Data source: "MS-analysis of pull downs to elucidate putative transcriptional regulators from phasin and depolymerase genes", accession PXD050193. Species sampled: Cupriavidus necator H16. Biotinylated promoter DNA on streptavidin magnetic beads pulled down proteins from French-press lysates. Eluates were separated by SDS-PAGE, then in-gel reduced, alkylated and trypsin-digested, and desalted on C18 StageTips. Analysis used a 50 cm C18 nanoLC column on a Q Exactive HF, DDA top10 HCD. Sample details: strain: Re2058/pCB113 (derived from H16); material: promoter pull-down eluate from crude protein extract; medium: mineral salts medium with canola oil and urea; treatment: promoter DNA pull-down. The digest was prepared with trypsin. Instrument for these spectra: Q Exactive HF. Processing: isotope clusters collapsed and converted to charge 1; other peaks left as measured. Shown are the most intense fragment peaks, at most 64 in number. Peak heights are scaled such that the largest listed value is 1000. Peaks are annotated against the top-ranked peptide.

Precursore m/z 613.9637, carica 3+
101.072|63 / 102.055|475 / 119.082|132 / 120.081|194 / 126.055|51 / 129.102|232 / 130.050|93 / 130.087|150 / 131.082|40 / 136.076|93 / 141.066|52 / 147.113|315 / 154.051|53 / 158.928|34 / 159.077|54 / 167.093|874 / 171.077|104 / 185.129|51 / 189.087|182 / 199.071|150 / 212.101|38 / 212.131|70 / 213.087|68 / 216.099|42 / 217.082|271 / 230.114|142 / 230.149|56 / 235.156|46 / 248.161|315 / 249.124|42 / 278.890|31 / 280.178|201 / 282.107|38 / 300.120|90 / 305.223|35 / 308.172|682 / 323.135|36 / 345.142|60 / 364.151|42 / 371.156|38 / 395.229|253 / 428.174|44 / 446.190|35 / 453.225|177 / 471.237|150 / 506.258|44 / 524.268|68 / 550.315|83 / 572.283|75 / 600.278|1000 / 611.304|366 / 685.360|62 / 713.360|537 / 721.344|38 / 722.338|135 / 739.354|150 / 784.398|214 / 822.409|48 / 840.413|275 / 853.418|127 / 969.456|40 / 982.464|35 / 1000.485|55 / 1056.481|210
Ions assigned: {"y1 +K": 147.11, "y2 +T": 248.16, "y3 +F": 395.23, "y4 +E": 524.27, "y5 +S": 611.30, "y6 +Q": 739.35, "y7 +T": 840.41, "y8 +E": 969.46, "y9 +S": 1056.48, "b2 +(cam)-HL": 308.17, "b3 +Y": 471.24, "b4 +E": 600.28, "b5 +I": 713.36, "b6 +A": 784.40, "b8 +SE": 1000.49, "y1-H2O": 129.10, "y1-NH3": 130.09, "y2-H2O": 230.15, "y4-H2O": 506.26, "y6-H2O": 721.34, "y6-NH3": 722.34, "y7-H2O": 822.41, "b3-H2O": 453.23, "b7-H2O": 853.42, "b8-H2O": 982.46, "a1": 167.09, "a2": 280.18, "a4": 572.28, "internal AS-CO": 131.08, "internal AS-H2O": 141.07, "internal AS": 159.08, "internal IA": 185.13, "internal SE-CO": 189.09, "internal SE-H2O": 199.07, "internal TQ-H2O": 212.10, "internal QS": 216.10, "internal SE": 217.08, "internal TQ": 230.11, "internal FT": 249.12, "internal QSE": 345.14, "internal SEF": 364.15, "internal SETQ": 446.19, "Imm-Q": 101.07, "Imm-E": 102.06, "Imm-F": 120.08, "Imm-Y": 136.08}
Possible identities:
* (cam)-HLYEIASETQSEFTK, toss-up, 50%
* H(cam)LYEIASETQSEFTK, long shot, 20%
Positional isomers that this scan does not fully resolve.